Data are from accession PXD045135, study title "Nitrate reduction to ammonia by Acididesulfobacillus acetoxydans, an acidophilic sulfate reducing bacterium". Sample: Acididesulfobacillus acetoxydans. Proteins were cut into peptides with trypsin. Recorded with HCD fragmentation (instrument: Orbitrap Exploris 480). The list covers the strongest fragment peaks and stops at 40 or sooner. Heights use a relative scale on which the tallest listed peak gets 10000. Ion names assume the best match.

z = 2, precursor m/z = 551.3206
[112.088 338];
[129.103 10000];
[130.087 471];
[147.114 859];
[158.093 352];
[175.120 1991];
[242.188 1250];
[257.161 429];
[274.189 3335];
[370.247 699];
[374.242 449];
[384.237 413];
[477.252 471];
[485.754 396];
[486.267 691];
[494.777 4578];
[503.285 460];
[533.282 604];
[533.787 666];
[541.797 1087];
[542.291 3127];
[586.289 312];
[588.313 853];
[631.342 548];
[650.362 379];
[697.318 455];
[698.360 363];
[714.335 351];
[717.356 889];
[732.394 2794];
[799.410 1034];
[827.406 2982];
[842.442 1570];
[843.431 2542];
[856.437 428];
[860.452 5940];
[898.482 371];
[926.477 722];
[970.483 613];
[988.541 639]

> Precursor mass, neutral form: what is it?
1100.627 Da, from (m/z − 1.00728) × 2.

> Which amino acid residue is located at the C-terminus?
Lysine, i.e. K.

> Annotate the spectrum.
y1-H2O at 129.103, y1-NH3 at 130.087, y1 at 147.114, b2 at 242.188, internal KQ at 257.161, b3 at 370.247, y3 at 374.242, y8-NH3(2+) at 486.267, y8(2+) at 494.777, y4 at 503.285, y5 at 631.342, y6 at 732.394, b7 at 842.442, y7-NH3 at 843.431, y7 at 860.452, y8 at 988.541

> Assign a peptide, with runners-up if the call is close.
IKQTQENIK - 99%
Probably co-isolated: LNREGQEVR, 2+, precursor 550.80. Ions: y1 at 175.120, y2 at 274.189, b3 at 384.237, y5 at 588.313, b6 at 698.360, y6 at 717.356, b7 at 827.406, b8 at 926.477